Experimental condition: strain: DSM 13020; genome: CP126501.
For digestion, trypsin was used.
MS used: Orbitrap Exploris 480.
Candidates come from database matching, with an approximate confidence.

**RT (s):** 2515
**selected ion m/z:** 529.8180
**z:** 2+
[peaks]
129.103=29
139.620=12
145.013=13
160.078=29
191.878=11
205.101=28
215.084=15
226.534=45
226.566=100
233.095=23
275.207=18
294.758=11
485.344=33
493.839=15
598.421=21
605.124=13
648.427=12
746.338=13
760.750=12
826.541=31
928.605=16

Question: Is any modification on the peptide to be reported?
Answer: None.

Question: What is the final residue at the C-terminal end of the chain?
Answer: It is lysine (K).

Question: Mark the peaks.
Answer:
275.207,y(2)
485.344,y(4)
598.421,y(5)
826.541,y(7)
233.095,b(2)
129.103,y(1)-H2O
215.084,b(2)-H2O
205.101,a(2)

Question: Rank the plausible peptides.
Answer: MTVELPIKK
Chance of being right: 0.99